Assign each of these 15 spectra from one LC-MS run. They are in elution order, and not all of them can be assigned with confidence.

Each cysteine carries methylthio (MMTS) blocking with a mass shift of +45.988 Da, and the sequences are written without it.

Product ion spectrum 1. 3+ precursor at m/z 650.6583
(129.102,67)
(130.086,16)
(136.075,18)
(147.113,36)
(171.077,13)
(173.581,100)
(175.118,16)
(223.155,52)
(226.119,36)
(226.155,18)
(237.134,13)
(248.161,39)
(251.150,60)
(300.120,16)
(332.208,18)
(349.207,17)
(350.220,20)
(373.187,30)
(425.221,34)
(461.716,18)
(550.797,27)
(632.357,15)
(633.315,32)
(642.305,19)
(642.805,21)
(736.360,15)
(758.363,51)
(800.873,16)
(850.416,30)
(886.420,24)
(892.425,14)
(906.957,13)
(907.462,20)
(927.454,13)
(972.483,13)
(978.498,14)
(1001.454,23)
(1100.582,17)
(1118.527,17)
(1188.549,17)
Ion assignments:
mz,ion
129.102,y1-H2O
251.150,b2
223.155,a2
248.161,y2
147.113,y1
850.416,y14++
350.220,b3
907.462,y15++ isotope
136.075,imm. Y
332.208,b3-H2O
130.086,y1-NH3
800.873,y13++
736.360,y6
978.498,y8
972.483,b8
906.957,y15++
Top candidate: HLVYESDKNKDEMLTK, fairly confident
Calculated mass: 1948.9564 Da
Mass error: -1.7 ppm
Share of listed intensity explained: 43%
Order not shown by the fragments: Y4-K8, N9-K10, D11-L14

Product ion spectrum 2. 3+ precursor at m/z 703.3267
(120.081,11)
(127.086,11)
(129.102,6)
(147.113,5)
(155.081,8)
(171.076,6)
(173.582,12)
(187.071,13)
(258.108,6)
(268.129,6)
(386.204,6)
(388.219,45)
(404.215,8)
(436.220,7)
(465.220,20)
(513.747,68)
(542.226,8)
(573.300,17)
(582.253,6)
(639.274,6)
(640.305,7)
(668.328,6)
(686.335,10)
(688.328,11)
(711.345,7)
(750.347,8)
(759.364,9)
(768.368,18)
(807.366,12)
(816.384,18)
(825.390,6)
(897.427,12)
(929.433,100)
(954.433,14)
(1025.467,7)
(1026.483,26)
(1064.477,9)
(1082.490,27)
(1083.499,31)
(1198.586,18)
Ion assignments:
mz,ion
513.747,b9++
1083.499,y9 isotope
1082.490,y9
1026.483,b9
954.433,y8
120.081,imm. F
1064.477,y9-H2O
129.102,y1-H2O
147.113,y1
Top candidate: MM(ox)PHANKVTQTFGENMQK, doubtful or M(ox)MPHANKVTQTFGENMQK, doubtful
The peaks do not settle the modification site.

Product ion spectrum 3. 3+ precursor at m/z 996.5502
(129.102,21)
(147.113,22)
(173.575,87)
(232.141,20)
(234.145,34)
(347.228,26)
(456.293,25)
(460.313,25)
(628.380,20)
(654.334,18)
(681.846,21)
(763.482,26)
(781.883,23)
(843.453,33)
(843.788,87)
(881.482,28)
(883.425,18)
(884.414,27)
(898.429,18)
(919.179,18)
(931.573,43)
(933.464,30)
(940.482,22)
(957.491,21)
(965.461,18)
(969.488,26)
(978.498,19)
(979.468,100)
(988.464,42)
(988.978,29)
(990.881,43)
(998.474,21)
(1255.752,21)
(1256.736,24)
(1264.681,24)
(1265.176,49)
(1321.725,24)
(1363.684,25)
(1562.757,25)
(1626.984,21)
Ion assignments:
mz,ion
1265.176,b24++ isotope
990.881,parent-NH3+++
931.573,b9
234.145,y2
347.228,y3
763.482,b7
460.313,y4
456.293,b4
1264.681,b24++
147.113,y1
681.846,y11++
1255.752,b13
129.102,y1-H2O
628.380,b13++
Top candidate: LVSRPPLPAPAVGIGTVHQQQHEDILSK, fairly confident
Calculated mass: 2986.6352 Da
Mass error: -2.2 ppm
Share of listed intensity explained: 33%
Order not shown by the fragments: L1-R4, P5-L7, P8-A9, P10-G13, I14-V17, H18-D24

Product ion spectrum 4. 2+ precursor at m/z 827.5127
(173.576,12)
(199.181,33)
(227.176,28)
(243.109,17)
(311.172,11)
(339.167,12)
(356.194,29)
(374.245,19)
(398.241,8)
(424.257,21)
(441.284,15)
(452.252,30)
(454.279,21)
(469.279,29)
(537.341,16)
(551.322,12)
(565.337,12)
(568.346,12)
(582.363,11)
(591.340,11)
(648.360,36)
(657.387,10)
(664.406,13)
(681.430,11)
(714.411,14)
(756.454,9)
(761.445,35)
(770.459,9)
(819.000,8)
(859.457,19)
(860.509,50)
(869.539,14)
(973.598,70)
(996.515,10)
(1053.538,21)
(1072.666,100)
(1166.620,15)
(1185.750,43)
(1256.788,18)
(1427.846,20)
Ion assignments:
mz,ion
1072.666,y10
973.598,y9
860.509,y8
1185.750,y11
648.360,y6
761.445,y7
199.181,a2
452.252,b5-NH3
469.279,b5
356.194,int. LGNA
227.176,b2
454.279,y4
1427.846,y14
1256.788,y12
243.109,int. GNA
441.284,a5
664.406,b7-NH3
565.337,b6-NH3
681.430,b7
591.340,y5
582.363,b6
819.000,parent-NH3++
398.241,b4
Top candidate: LLGNAIVIVLGHHLGK, confident
Calculated mass: 1653.0090 Da
Mass error: +1.1 ppm
Share of listed intensity explained: 73%
Order not shown by the fragments: G3-N4, H13-K16
Another precursor seems to contribute: LLFILGHGPLTSEQK, 2+, precursor 826.97. Ions: b3 374.245, y8 859.457, y9 996.515, y10 1053.538, y11 1166.620

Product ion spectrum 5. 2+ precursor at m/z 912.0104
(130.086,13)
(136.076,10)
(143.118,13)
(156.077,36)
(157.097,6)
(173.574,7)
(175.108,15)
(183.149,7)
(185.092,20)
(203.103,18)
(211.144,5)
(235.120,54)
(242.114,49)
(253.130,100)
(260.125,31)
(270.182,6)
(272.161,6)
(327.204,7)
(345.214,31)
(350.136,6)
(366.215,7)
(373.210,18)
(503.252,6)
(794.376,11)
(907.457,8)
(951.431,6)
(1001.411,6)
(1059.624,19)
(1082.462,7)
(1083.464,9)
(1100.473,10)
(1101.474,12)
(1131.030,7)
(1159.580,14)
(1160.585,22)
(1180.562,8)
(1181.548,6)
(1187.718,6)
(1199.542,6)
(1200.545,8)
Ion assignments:
mz,ion
1059.624,y9
136.076,imm. Y
1187.718,y10
Top candidate: YLEMVKPYILLPSTR, tentative

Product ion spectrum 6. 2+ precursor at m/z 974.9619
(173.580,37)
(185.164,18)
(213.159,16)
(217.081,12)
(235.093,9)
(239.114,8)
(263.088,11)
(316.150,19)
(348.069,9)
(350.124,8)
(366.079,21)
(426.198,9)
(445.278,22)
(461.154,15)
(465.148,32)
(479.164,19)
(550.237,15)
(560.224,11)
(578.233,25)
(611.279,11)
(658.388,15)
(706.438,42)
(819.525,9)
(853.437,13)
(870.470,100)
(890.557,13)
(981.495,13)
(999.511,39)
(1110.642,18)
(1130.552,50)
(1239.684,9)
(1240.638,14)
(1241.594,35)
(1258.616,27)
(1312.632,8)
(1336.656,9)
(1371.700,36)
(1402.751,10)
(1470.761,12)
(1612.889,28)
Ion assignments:
mz,ion
870.470,y8
1130.552,y10
999.511,y9
1371.700,y12
1241.594,y11-NH3
465.148,int. CSEV
1258.616,y11
578.233,b5
445.278,y4
366.079,int. CSE
316.150,int. SEV
479.164,b4
185.164,int. VL-CO
213.159,int. VL
658.388,y6
550.237,a5
461.154,b4-H2O
981.495,y9-H2O
853.437,y8-NH3
1470.761,y13
217.081,int. SE
560.224,b5-H2O
263.088,b2
611.279,int. PDNVNA
348.069,int. CSE-H2O
235.093,a2
426.198,int. PDNV
350.124,b3
Top candidate: ICSEVLQMEPDNVNALK, confident
Calculated mass: 1947.9104 Da
Mass error: -0.6 ppm
Share of listed intensity explained: 75%
Order not shown by the fragments: I1-C2, P10-D11, N12-V13, N14-K17

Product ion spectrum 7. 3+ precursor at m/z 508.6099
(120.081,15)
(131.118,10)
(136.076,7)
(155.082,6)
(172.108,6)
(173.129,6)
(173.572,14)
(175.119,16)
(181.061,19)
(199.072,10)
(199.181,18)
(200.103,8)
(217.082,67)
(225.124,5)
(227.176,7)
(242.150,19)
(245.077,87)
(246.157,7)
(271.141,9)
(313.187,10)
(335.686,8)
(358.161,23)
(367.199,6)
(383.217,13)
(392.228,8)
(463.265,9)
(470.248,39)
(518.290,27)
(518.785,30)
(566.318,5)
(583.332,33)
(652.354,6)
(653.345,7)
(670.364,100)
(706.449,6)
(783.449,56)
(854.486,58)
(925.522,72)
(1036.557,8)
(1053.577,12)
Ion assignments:
mz,ion
670.364,y6
245.077,b2
925.522,y9
217.082,a2
854.486,y8
783.449,y7
470.248,y4
583.332,y5
518.785,y10-NH3++
518.290,y10-H2O++
358.161,b3
242.150,int. LQ
199.181,int. LL-CO
175.119,y1
383.217,y3
1053.577,y10
313.187,int. LQA
271.141,int. QAA
463.265,y9++
335.686,y6++
200.103,int. QA
392.228,y7++
246.157,y2
227.176,int. LL
652.354,y6-H2O
172.108,int. QA-CO
Top candidate: DELLQAALSLSHAR, confident
Calculated mass: 1522.8104 Da
Mass error: -1.6 ppm
Share of listed intensity explained: 86%
Order not shown by the fragments: D1-E2

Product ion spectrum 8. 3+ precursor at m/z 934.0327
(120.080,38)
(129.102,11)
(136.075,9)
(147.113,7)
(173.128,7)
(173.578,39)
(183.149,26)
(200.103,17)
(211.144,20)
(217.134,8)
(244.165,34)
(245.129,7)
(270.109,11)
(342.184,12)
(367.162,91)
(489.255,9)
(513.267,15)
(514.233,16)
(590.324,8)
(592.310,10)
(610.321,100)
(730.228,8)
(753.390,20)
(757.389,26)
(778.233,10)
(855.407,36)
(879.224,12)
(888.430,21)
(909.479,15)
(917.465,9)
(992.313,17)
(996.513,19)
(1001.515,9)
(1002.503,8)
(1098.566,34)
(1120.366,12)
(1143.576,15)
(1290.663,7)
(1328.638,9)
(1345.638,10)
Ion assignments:
mz,ion
610.321,y6
367.162,int. PPGD
120.080,imm. F
1098.566,y10
244.165,y2
757.389,y7
183.149,int. PI-CO
888.430,y8
211.144,int. PI
200.103,b2
992.313,b8
513.267,y5
1120.366,b9
342.184,int. PIM
879.224,b7
270.109,int. PGD
129.102,y1-H2O
592.310,y6-H2O
778.233,b13++
489.255,int. FPIM
1001.515,y9
730.228,b6
217.134,int. FP-CO
245.129,int. FP
147.113,y1
Top candidate: AQCDEHCIQGDNCFPIMFPPGDPK, confident
Calculated mass: 2799.0752 Da
Mass error: +0.4 ppm
Share of listed intensity explained: 71%
Order not shown by the fragments: A1-Q2, C3-H6, G10-C13, P20-D22

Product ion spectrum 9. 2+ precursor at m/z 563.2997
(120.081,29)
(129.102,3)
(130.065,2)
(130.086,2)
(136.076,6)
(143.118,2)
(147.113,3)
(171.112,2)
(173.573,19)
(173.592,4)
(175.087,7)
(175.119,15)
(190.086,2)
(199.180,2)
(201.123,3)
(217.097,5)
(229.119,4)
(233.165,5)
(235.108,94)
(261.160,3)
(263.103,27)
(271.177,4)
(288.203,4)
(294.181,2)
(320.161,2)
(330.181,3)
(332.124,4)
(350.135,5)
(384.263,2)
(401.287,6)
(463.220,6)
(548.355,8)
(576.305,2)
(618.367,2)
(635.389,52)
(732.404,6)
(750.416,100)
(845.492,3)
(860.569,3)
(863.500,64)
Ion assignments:
mz,ion
750.416,y6
235.108,a2
863.500,y7
635.389,y5
120.081,imm. F
263.103,b2
175.119,y1
548.355,y4
732.404,y6-H2O
401.287,y3
463.220,int. FIDS
350.135,int. DSF
233.165,int. FI-CO
288.203,y2
332.124,int. DSF-H2O
271.177,y2-NH3
229.119,int. ID
201.123,int. ID-CO
845.492,y7-H2O
261.160,int. FI
384.263,y3-NH3
618.367,y5-NH3
Top candidate: DFIDSFLIR, confident
Calculated mass: 1124.5866 Da
Mass error: -1.6 ppm
Share of listed intensity explained: 86%
Order not shown by the fragments: D1-F2

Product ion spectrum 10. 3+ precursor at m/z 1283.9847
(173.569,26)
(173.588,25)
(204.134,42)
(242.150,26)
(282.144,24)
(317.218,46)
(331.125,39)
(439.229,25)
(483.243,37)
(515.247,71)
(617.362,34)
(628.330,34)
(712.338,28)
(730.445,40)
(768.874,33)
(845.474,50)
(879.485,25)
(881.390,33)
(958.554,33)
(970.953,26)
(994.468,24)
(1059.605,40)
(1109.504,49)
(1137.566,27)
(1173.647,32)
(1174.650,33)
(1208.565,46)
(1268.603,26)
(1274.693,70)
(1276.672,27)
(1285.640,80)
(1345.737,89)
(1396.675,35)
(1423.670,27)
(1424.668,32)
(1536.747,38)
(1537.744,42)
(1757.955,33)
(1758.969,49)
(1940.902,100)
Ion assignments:
mz,ion
1345.737,y13
1274.693,y12
845.474,y8
1109.504,b10
1758.969,y17 isotope
317.218,y3
1208.565,b11
204.134,y2
1537.744,b14 isotope
1059.605,y10
730.445,y7
1536.747,b14
483.243,b4
617.362,y6
881.390,b8
1757.955,y17
1174.650,y11 isotope
958.554,y9
768.874,b14++
1173.647,y11
1424.668,b13 isotope
712.338,b13++
1423.670,b13
242.150,int. LQ
879.485,y17++
994.468,b9
Top candidate: MIHTPDADLDVTNILQADEPTTLATNTLDLNSVLGK, confident
Calculated mass: 3848.9354 Da
Mass error: -0.8 ppm
Share of listed intensity explained: 65%
Order not shown by the fragments: M1-T4, P5-D8, T12-N13, L15-E19, P20-L23, N31-V33, G35-K36

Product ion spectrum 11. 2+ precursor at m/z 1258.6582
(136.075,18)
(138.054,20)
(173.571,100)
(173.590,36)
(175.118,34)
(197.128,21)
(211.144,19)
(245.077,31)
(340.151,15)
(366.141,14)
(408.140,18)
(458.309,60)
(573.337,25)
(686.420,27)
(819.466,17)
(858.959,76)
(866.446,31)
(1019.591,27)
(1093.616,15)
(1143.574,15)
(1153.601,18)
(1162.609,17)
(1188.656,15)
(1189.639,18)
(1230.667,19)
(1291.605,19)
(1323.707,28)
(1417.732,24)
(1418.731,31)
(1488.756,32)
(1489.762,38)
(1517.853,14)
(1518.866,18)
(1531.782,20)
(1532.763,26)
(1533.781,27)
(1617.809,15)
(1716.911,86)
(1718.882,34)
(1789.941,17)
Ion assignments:
mz,ion
1716.911,y16
858.959,y16++
1489.762,b16-H2O
175.118,y1
1323.707,y12
1153.601,y10
Top candidate: GLLTGEQTPPAQGLGSLFQAFVER, tentative

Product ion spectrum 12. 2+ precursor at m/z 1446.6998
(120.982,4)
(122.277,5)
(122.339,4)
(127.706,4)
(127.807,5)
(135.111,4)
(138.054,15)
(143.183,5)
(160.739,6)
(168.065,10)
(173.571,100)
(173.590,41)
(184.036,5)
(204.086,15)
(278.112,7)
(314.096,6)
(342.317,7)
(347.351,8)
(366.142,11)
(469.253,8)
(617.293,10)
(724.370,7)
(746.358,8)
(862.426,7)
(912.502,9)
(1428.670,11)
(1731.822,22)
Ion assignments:
mz,ion
1731.822,y14
617.293,b6
912.502,y7
746.358,b7-H2O
469.253,y3
Top candidate: SPPYTAFLGNLPYDVTEDSIKDFFR, tentative

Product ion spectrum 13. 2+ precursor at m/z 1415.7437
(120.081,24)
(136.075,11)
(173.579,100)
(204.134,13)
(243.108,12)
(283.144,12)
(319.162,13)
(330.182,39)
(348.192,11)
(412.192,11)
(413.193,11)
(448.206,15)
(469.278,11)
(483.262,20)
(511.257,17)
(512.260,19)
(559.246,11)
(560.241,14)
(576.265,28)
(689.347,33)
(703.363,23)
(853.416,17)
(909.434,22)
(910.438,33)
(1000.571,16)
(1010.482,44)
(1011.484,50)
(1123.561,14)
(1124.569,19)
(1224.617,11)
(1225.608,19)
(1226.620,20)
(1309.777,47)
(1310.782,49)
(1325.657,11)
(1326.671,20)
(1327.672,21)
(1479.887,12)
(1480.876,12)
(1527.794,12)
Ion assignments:
mz,ion
1310.782,y12 isotope
1309.777,y12
703.363,y6
1000.571,y9
1479.887,y14
136.075,imm. Y
469.278,b4
Top candidate: LLNQLQYCEEAGIPLVAIIGEQELK, tentative

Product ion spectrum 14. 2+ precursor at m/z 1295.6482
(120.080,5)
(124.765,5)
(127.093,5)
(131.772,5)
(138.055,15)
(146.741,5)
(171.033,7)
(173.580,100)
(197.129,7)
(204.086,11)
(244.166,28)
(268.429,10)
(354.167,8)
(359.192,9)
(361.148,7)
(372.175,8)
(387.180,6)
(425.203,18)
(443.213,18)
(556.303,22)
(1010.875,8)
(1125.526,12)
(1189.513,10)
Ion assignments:
mz,ion
244.166,y2
556.303,b5
425.203,b4-H2O
443.213,b4
1125.526,y9
359.192,y3
372.175,b3
354.167,b3-H2O
Top candidate: ELEALIQNLENVVEDYM(ox)LVDPK, fairly confident
Calculated mass: 2589.2884 Da
Mass error: -2.5 ppm
Share of listed intensity explained: 37%
Order not shown by the fragments: E1-E3, I6-V13, E14-V19, P21-K22

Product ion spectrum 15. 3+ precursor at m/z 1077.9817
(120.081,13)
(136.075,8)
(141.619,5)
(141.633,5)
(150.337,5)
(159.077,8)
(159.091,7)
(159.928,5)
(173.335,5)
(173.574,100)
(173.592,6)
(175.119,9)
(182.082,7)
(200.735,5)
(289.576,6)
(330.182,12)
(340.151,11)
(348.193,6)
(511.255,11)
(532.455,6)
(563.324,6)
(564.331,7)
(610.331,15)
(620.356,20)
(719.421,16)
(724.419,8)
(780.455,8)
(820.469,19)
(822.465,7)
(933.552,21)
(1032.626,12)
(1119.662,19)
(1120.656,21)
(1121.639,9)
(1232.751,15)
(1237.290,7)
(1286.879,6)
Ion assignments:
mz,ion
1120.656,y11 isotope
933.552,y9
620.356,y6
820.469,y8
1119.662,y11
719.421,y7
1232.751,y12
120.081,imm. F
330.182,int. FSL-H2O
1032.626,y10
175.119,y1
780.455,b14++
159.091,imm. W
563.324,y5
348.193,int. FSL
Top candidate: GFSLWAVLFVLGRLLTLILSVLTVGFGLAR, fairly confident
Calculated mass: 3230.9311 Da
Mass error: -2.4 ppm
Share of listed intensity explained: 45%
Order not shown by the fragments: G1-L14, L15-I18, F26-A29

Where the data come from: The sample was obtained from Mus musculus. Experimental condition: material: lacrimal gland; strain: BALB/c; health: healthy control; time: 38 weeks of age; extract: urea lysate, S-Trap tryptic digest. Proteins were subjected to digestion with trypsin. Peptides were fragmented with HCD and the spectra were recorded on Orbitrap Fusion ETD.